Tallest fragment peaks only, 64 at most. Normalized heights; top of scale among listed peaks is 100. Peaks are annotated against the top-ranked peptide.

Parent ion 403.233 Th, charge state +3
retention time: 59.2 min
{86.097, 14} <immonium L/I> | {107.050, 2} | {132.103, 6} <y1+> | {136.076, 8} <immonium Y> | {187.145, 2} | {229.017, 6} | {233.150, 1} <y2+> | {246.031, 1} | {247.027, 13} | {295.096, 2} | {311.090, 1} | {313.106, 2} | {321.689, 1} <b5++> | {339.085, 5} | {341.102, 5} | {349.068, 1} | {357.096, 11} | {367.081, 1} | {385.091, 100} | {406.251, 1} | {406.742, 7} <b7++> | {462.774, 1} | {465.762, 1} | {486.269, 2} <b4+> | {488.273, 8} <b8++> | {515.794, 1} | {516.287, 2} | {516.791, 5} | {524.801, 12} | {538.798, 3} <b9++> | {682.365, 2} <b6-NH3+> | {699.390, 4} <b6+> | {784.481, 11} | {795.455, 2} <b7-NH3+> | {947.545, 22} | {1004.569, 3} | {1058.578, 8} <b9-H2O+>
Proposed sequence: RLTDRGLYTI, 99%
Modifications: none
Formula: C53H90N16O16
Cleavages seen: 6 of 9
Protein: F-box/LRR-repeat protein 7 (FBXL7, Q9UJT9)
Taxon: Homo sapiens
Observed mass: 1206.677 Da

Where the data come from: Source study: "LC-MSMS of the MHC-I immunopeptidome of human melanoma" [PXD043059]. The sample material stems from Homo sapiens. The sample: extract: MHC class I immunoprecipitated peptides. No protease digestion was performed before the peptides were measured. The mass spectrometer used for acquisition was orbitrap.